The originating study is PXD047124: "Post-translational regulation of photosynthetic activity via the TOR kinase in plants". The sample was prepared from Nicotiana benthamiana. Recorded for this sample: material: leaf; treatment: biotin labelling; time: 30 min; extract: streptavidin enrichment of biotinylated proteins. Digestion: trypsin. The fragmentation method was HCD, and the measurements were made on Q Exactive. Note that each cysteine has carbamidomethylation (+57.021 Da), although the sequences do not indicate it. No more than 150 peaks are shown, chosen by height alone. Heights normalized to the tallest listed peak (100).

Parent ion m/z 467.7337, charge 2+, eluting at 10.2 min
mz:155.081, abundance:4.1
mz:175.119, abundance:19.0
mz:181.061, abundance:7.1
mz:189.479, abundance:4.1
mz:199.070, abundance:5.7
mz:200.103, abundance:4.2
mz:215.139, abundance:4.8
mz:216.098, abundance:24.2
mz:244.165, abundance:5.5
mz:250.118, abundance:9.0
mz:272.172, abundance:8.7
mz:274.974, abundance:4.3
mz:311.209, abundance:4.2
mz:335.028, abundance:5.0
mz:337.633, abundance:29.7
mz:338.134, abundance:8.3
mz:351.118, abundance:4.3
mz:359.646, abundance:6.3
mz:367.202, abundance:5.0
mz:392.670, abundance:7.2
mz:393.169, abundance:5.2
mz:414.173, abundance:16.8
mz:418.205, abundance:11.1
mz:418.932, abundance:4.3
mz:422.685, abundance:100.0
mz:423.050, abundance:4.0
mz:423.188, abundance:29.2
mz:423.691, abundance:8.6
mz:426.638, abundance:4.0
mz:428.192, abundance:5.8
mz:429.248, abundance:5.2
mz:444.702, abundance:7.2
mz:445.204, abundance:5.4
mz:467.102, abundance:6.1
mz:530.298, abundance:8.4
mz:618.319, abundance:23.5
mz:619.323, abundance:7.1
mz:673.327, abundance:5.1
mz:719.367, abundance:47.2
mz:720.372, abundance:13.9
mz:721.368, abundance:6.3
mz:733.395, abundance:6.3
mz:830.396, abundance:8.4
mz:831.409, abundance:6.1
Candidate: SQTSIQDR
Match probability: 0.95
PTMs: none
Bond coverage: 4 of 7
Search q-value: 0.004
Neutral mass: 933.453 Da
Stretches of unproven order: S1-Q2, S4-I5, Q6-D7
What each peak is:
- 175.119: y1
- 199.070: b2-17
- 216.098: b2
- 418.205: y3
- 618.319: y5
- 619.323: y5 isotope
- 719.367: y6
- 720.372: y6 isotope
- 830.396: y7-17